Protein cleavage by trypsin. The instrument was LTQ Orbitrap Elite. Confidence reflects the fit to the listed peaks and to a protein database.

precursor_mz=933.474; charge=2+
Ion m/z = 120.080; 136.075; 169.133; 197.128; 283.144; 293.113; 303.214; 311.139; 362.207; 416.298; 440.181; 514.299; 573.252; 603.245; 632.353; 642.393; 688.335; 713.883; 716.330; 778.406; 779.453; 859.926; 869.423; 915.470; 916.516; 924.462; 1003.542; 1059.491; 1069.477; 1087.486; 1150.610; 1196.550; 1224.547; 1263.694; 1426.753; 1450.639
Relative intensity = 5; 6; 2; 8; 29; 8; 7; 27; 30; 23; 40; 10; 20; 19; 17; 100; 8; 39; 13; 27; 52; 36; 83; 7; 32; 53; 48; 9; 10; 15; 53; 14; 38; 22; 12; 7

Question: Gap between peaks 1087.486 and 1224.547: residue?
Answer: Spacing 137.061 -> histidine (H), residue mass 137.059.

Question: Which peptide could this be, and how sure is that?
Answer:
#1 FYEYLFSHHPELRK: confident

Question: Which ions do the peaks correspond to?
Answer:
- F immonium, 120.08
- Y immonium, 136.08
- a2, 283.14
- YE internal, 293.11
- y2, 303.21
- b2, 311.14
- y3, 416.30
- b3, 440.18
- b4, 603.25
- y10^2+, 632.35
- y5, 642.39
- a5, 688.34
- y11^2+, 713.88
- b5, 716.33
- y12^2+, 778.41
- y6, 779.45
- y7, 916.52
- precursor-H2O^2+, 924.46
- y8, 1003.54
- a8, 1059.49
- b8-H2O, 1069.48
- b8, 1087.49
- y9, 1150.61
- a9, 1196.55
- b9, 1224.55
- y10, 1263.69
- y11, 1426.75
- b11, 1450.64